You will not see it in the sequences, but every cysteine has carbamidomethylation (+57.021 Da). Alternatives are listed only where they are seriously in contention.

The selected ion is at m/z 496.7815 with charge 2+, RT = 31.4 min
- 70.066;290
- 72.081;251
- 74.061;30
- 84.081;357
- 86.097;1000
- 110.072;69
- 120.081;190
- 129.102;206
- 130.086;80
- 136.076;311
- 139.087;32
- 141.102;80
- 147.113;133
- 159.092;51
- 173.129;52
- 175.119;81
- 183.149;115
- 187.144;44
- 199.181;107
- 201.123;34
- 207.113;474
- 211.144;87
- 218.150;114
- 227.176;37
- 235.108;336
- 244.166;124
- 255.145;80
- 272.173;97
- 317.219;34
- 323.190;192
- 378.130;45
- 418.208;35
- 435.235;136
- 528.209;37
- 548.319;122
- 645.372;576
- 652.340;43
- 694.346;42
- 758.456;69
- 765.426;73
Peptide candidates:
  AYLPLYPR - 99%
Modified residues: none
Monoisotopic mass: 991.5491 Da
Error: -0.7 ppm
Intensity explained: 64%
Bond coverage: 6 of 7
Order taken from the database: A1-Y2
Identified fragments: 86.097 Imm-L/I | 645.372 y5 | 207.113 a2 | 235.108 b2 | 136.076 Imm-Y | 70.066 Imm-P | 323.190 y5++ | 435.235 y3 | 548.319 y4 | 183.149 int(LP-CO) | 272.173 y2 | 211.144 int(LP) | 175.119 y1 | 255.145 y2-NH3 | 758.456 y6 | 418.208 y3-NH3

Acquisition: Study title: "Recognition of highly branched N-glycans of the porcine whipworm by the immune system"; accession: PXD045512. Species: Trichuris suis. SDS-PAGE band excised, reduced, alkylated, in-gel trypsin digestion; nano-LC on Acclaim PepMap C18 (25 cm) with acetonitrile/formic acid gradient; Q Exactive HF Orbitrap, positive mode, top-10 HCD data-dependent acquisition. Proteolysis: trypsin.